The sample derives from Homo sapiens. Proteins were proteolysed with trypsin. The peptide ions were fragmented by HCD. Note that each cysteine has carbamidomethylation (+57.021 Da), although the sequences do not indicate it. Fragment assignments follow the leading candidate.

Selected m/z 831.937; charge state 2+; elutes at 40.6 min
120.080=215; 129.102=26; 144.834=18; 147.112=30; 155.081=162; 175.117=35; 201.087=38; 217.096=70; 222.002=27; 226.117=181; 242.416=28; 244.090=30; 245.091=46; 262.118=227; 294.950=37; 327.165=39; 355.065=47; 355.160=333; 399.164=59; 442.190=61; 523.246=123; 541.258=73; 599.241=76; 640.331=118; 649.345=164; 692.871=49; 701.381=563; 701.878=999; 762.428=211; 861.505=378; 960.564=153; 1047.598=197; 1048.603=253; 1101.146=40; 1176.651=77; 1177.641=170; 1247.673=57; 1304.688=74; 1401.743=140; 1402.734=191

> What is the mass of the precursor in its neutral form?
It comes to 1661.859 Da, via (m/z − 1.00728) × 2.

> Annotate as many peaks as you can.
701.381 [y(14)++], 861.505 [y(8)], 355.160 [int(PGAE)], 1048.603 [y(10) 13C], 262.118 [b(2)], 120.080 [imm(F)], 762.428 [y(7)], 1047.598 [y(10)], 1402.734 [y(14) 13C], 226.117 [int(PGA)], 649.345 [y(6)], 155.081 [int(PG)], 960.564 [y(9)], 1401.743 [y(14)], 1176.651 [y(11)], 599.241 [b(6)-NH3], 1304.688 [y(13)], 541.258 [int(PGAESV)], 442.190 [int(PGAES)], 399.164 [b(4)-NH3], 1247.673 [y(12)], 692.871 [y(14)-NH3++], 245.091 [b(2)-NH3], 201.087 [int(AE)], 147.112 [y(1)], 129.102 [y(1)-H2O]

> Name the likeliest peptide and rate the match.
FNPGAESVVLSNSTLK, probability 99%

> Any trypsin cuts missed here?
The peptide contains none.

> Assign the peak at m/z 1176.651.
m/z 1176.651 = y(11); the last 11 residues (ESVVLSNSTLK), charge 1+.

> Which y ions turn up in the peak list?
y1, y6, y7, y8, y9, y10, y11, y12, y13 and y14.

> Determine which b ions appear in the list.
b2.